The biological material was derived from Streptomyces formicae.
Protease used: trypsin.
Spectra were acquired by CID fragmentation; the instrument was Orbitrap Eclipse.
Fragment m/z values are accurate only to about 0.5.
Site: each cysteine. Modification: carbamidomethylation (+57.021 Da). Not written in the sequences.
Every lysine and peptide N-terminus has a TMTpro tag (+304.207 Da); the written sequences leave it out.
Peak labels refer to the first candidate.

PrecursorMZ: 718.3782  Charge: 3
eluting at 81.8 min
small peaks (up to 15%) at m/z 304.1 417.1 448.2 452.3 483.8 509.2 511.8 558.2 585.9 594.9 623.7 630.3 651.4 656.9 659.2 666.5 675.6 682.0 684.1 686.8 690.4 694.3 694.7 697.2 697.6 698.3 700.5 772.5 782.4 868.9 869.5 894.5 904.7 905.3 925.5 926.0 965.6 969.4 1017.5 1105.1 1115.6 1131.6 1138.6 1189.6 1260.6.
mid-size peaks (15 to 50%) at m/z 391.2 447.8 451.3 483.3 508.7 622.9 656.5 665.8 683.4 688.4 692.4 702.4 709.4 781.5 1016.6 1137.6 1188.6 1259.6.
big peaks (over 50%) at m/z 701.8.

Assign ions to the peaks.
y2 +ER 304.1
y5 +ELI 659.2
y6 +I 772.5
y8 +PM[+15.9949] 1016.6
y8^2+ 508.7
y9 +D 1131.6
y10 +G 1188.6
y10^2+ 594.9
y11 +A 1259.6
y11^2+ 630.3
y12^2+ +I 686.8
b4 781.5
b5 +I 894.5
b5^2+ 447.8
b6 +A 965.6
b6^2+ 483.3
b7^2+ +G 511.8
b8 +D 1137.6
b13^2+ 868.9
b14^2+ +I 925.5
y10-H2O^2+ 585.9
b4 M+1 782.4
y8 M+1 1017.5
b8 M+1 1138.6
y10 M+1 1189.6
y11 M+1 1260.6

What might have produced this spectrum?
  FSNQIAGDPM[+15.9949]IELIER | fairly high
  FSNQIAGDPM[+15.9949]IELLER | very low

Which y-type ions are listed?
y2, y5, y6, y8, y9, y10, y11 and y12.

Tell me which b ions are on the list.
b4, b5, b6, b7, b8, b13 and b14.